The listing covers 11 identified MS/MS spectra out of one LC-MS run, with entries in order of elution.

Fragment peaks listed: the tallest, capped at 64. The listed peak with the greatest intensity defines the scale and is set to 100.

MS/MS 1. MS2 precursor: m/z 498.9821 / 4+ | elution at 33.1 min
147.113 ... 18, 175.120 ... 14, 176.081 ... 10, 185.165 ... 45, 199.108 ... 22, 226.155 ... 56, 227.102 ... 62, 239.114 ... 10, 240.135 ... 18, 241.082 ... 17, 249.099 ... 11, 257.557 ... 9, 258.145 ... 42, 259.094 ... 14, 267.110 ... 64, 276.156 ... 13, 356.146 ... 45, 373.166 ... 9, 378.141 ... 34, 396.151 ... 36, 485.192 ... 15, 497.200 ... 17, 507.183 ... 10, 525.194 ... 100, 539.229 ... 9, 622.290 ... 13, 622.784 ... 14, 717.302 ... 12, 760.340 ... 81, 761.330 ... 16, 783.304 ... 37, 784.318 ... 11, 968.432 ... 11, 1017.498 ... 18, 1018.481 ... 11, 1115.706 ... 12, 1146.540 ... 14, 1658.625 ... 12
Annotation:
ion	m/z
b4	525.19
y6	760.34
b2	267.11
int(EP)	227.10
int(PK)	226.16
int(EEP)	356.15
y2-H2O	258.15
b3	396.15
b3-H2O	378.14
int(EP-CO)	199.11
y1	147.11
a4	497.20
int(EE-H2O)	241.08
int(EEEP)	485.19
int(EE)	259.09
y10++	622.29
y2	276.16
b2-H2O	249.10
b4-H2O	507.18
a2	239.11
ID: HEEEPKPEEKPEEEEK (prob. 0.90)
Mods: none; Share of listed intensity explained: 71%

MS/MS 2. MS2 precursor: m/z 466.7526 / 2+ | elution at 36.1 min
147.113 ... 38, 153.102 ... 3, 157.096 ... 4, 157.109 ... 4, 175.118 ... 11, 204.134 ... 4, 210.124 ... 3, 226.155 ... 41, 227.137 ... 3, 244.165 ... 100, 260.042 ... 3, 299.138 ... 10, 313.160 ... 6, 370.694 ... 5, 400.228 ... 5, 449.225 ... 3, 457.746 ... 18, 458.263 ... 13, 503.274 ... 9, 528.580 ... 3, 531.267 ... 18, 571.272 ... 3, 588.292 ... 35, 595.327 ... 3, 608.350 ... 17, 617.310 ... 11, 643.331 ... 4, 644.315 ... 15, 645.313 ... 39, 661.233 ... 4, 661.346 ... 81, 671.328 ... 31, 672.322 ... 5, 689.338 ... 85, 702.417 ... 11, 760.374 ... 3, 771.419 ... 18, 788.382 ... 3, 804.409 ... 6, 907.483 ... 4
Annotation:
ion	m/z
y2	244.17
b7	689.34
a7	661.35
y2-H2O	226.16
y1	147.11
b6	588.29
b7-H2O	671.33
b5	531.27
precursor-H2O++	457.75
a5	503.27
b4	400.23
int(GV)	157.10
y2-NH3	227.14
ID: RGVSMGTPK (prob. 0.99)
Mods: none; Share of listed intensity explained: 69%

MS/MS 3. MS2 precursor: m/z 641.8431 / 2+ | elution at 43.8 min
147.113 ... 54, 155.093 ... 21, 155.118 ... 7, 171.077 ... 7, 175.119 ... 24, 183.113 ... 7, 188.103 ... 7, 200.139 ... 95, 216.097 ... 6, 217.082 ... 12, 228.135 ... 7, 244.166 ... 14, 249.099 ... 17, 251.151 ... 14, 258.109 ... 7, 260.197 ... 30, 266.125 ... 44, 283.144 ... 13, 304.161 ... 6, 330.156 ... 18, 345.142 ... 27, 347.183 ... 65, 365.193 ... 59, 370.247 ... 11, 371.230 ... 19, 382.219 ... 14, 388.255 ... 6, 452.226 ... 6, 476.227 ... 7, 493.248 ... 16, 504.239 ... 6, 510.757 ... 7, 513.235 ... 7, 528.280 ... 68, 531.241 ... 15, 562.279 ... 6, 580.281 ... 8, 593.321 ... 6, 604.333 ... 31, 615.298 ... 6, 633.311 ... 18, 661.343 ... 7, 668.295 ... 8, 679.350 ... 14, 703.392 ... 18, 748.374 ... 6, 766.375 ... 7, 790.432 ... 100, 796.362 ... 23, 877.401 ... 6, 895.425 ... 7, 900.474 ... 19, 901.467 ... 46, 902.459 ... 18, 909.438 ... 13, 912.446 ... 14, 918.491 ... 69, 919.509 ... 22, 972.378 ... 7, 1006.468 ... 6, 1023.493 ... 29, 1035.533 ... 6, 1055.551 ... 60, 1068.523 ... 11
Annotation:
ion	m/z
y7	790.43
a2	200.14
y8	918.49
y9++	528.28
b3-H2O	347.18
y9	1055.55
b3	365.19
y1	147.11
y8-NH3	901.47
int(HQ)	266.13
y5	604.33
y2	260.20
b9	1023.49
int(SEQ)	345.14
y8-H2O	900.47
y3-NH3	371.23
y6	703.39
b4	493.25
int(IH)	251.15
b6	679.35
int(SE)	217.08
y3-H2O	370.25
b5	580.28
b8	895.43
b2	228.14
b4-NH3	476.23
int(EQ)	258.11
int(QS-CO)	188.10
b6-H2O	661.34
b7	766.38
b7-H2O	748.37
int(HQSV)	452.23
b8-H2O	877.40
b5-H2O	562.28
y3	388.26
int(QS)	216.10
b9-NH3	1006.47
ID: NIHQSVSEQIK (prob. 0.99)
Mods: none; Share of listed intensity explained: 75%

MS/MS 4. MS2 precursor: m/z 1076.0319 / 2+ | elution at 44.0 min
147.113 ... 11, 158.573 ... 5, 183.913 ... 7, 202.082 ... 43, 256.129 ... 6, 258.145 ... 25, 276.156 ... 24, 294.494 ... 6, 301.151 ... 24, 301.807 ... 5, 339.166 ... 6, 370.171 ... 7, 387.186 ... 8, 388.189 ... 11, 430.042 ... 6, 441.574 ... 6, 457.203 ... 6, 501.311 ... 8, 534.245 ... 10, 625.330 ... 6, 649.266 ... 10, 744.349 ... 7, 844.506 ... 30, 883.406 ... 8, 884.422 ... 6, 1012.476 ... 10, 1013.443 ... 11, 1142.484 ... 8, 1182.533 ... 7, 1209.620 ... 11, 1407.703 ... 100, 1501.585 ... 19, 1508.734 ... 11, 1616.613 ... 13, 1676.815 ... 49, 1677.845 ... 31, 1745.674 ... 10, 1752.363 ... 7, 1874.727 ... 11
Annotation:
ion	m/z
y14	1407.70
y17	1676.82
b2	202.08
b3	301.15
y15	1508.73
y1	147.11
b4	388.19
y12	1209.62
int(STTP)	387.19
y4	501.31
b8	744.35
b4-H2O	370.17
b5-H2O	457.20
int(SPA)	256.13
ID: SNVSSPATPTASSSSSTTPTRK (prob. 0.90)
Mods: none; Share of listed intensity explained: 51%

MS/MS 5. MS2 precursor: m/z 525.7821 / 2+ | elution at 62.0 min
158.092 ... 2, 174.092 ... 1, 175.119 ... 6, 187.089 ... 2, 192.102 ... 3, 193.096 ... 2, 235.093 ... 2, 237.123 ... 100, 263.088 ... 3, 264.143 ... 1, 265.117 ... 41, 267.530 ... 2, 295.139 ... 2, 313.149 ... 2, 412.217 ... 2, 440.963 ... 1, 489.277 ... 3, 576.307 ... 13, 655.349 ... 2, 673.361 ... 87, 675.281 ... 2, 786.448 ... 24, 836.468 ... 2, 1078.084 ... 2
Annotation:
ion	m/z
a2	237.12
y6	673.36
b2	265.12
y7	786.45
y5	576.31
y1	175.12
y4	489.28
int(PSQ)	313.15
y6-H2O	655.35
int(PSQ-H2O)	295.14
y1-NH3	158.09
int(PSQV)	412.22
ID: TYLPSQVSR (prob. 0.99)
Mods: none; Share of listed intensity explained: 92%

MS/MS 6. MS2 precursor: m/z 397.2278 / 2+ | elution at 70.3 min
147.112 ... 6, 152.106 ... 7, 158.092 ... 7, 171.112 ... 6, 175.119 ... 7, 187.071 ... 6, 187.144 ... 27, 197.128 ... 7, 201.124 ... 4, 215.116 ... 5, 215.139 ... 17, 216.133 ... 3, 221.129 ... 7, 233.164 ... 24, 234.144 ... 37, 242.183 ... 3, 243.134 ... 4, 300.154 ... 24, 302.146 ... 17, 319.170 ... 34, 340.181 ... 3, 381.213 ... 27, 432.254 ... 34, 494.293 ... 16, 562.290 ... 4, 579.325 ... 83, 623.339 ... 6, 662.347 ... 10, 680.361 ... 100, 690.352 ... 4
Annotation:
ion	m/z
y6	680.36
y2	234.14
y3	381.21
b3	300.15
int(EL-CO)	215.14
y4	494.29
y6-H2O	662.35
y1	147.11
int(GE)	187.07
y5	623.34
b2	171.11
int(EL)	243.13
y2-H2O	216.13
ID: IGELFSK (prob. 0.99)
Mods: none; Share of listed intensity explained: 49%

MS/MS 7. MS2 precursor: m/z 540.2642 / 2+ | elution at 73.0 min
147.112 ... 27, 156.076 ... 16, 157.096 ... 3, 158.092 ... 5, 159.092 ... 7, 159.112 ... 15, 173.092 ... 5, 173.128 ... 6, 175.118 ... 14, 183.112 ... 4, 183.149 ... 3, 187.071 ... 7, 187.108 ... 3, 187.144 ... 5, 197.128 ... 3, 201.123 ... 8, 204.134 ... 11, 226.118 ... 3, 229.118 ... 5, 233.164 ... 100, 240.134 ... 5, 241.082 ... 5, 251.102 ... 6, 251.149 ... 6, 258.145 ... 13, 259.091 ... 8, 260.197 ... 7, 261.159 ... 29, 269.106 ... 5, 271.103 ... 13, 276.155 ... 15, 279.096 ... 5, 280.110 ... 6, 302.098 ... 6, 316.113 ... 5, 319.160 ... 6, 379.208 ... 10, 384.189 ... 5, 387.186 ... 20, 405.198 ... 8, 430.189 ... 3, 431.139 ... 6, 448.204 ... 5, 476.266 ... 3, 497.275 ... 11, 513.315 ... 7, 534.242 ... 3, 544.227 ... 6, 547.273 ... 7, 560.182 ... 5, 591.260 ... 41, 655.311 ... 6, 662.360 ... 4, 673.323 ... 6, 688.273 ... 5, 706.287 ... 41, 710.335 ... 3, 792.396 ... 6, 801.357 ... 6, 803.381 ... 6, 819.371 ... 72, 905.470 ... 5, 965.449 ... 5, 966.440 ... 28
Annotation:
ion	m/z
a2	233.16
y7	819.37
y5	591.26
y6	706.29
b2	261.16
y8	966.44
y1	147.11
y3-H2O	387.19
y2	276.16
y2-H2O	258.15
int(LD-CO)	201.12
int(EE)	259.09
y3	405.20
int(GE)	187.07
int(DGEE)	431.14
y7-H2O	801.36
int(DGE)	302.10
int(LD)	229.12
int(GEE)	316.11
int(EE-H2O)	241.08
y6-H2O	688.27
y4	534.24
ID: LFLDGEEEK (prob. 0.99)
Mods: none; Share of listed intensity explained: 63%

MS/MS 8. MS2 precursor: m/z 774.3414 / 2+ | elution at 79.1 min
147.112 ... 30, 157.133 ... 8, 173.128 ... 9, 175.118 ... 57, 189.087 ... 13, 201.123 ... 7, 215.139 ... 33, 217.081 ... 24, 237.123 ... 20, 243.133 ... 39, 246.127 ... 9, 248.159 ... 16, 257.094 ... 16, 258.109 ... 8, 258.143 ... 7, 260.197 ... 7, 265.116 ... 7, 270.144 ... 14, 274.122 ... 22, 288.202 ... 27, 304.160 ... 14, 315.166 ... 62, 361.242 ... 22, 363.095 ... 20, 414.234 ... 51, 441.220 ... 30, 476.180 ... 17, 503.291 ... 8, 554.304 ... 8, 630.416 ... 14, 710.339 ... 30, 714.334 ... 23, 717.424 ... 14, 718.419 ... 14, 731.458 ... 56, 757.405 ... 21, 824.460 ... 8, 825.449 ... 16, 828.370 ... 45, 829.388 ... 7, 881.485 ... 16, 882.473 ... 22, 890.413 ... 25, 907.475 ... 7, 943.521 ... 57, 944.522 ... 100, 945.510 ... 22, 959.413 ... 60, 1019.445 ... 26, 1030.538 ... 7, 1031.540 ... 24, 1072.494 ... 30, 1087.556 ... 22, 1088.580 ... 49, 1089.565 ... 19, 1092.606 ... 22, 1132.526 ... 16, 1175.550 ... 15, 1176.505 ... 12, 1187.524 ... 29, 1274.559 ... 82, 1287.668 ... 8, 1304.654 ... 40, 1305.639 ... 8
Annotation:
ion	m/z
y10	1274.56
y7	959.41
y1	175.12
y6	828.37
y8	1072.49
y3	441.22
y9	1187.52
y5	714.33
b2	274.12
int(C(cam)SD)	363.10
b4	476.18
y2	304.16
a2	246.13
y4	554.30
ID: LC(cam)SDLMNC(cam)LHER (prob. 0.99)
Mods: carbamidomethylation on C2 and carbamidomethylation on C8; Share of listed intensity explained: 28%

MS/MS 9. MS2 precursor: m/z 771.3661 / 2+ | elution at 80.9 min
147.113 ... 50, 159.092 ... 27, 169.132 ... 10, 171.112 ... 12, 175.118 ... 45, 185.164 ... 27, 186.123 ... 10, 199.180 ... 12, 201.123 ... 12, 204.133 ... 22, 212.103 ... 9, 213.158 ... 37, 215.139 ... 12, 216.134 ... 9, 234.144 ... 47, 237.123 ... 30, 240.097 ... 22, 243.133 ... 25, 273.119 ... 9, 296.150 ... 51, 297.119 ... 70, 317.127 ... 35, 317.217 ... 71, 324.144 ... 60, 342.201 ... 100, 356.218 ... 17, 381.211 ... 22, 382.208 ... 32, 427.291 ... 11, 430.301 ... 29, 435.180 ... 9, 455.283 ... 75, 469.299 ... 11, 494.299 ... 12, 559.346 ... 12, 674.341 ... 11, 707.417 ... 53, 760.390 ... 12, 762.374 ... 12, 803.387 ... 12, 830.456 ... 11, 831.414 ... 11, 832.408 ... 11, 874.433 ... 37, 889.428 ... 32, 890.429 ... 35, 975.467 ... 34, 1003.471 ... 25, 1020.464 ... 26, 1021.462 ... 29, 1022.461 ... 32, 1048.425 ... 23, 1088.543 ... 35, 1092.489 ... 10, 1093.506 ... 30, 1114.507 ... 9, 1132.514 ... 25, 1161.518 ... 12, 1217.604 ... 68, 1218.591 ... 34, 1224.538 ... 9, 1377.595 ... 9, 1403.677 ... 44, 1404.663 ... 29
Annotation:
ion	m/z
b3	297.12
y1	147.11
y2	234.14
y7	874.43
y9	1132.51
y8	1003.47
b9	1048.43
y3	381.21
b2	240.10
y4	494.30
y6	760.39
b10	1161.52
precursor-H2O++	762.37
y2-H2O	216.13
a2	212.10
y9-H2O	1114.51
b12-H2O	1377.60
ID: (pyro)-QQGLEENHELFSK (prob. 0.99)
Mods: cyclisation to pyroglutamate on the N-terminus; Share of listed intensity explained: 23%

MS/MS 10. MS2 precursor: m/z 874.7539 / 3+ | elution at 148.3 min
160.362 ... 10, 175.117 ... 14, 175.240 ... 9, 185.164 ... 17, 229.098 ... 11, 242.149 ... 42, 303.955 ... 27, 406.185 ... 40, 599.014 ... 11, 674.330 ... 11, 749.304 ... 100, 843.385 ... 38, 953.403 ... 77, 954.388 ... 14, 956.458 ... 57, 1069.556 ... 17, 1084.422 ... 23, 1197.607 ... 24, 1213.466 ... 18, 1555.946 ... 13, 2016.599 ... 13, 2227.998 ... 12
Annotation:
ion	m/z
y6	749.30
y8	953.40
b9	956.46
int(IQ)	242.15
y3	406.19
b8	843.39
b11	1197.61
y9	1084.42
y10	1213.47
b10	1069.56
y1	175.12
int(PM)	229.10
ID: APMLDESVIIQLVEMGFPMDAC(cam)R (prob. 0.90)
Mods: carbamidomethylation on C22; Share of listed intensity explained: 77%

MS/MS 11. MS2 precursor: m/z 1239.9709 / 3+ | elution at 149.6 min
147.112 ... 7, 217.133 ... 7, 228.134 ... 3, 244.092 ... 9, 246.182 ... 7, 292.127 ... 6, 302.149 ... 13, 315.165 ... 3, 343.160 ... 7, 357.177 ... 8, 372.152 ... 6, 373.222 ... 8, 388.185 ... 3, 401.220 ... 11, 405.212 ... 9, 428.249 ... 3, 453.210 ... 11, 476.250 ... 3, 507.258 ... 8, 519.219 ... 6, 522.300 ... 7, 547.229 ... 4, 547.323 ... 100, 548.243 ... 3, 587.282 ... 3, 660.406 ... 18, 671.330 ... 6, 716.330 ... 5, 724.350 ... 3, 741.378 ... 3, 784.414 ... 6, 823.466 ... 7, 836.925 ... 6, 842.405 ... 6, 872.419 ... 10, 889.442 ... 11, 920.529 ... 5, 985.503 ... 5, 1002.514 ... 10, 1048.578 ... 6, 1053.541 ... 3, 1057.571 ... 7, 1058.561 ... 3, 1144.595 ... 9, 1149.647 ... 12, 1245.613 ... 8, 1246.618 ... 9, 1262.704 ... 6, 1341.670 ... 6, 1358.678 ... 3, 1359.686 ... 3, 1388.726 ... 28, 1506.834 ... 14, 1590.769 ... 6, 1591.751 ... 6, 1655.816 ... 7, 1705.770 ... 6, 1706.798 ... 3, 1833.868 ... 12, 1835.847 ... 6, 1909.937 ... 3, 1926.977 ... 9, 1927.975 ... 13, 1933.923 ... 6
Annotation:
ion	m/z
y5	547.32
y12	1388.73
y6	660.41
int(PGF)	302.15
y17	1833.87
b8	889.44
int(PGFV)	401.22
b9	1002.51
b8-NH3	872.42
int(DQ)	244.09
b3	405.21
y10	1144.60
b11 13C	1246.62
b11	1245.61
int(IDQ)	357.18
y7	823.47
y9	1057.57
y2	246.18
b15-NH3	1655.82
y1	147.11
int(VGAD)	343.16
b2	292.13
b12-NH3	1341.67
y14	1590.77
b6-NH3	716.33
b9-NH3	985.50
b4	476.25
b3-NH3	388.19
b12 13C	1359.69
b5-NH3	587.28
int(NI)	228.13
b12	1358.68
int(ISN)	315.17
int(ISNI)	428.25
ID: QYLAQEGVIDQISNIIVGADSDPFSSFYLPGFVK (prob. 0.99)
Mods: none; Share of listed intensity explained: 65%

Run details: The sample was sourced from Homo sapiens. Tryptic digests of meningeal cells; about 3 µg peptides on an Ultimate 3000 RSLCnano with in-house C18 column and 140 min gradient, coupled to a Q Exactive HF; data-dependent top-16 acquisition, positive mode, HCD. Conditions of this sample: material: primary meningeal cells; extract: tryptic digest, total proteome. Cleaved with trypsin. The mass spectrometer used for acquisition was Q Exactive HF.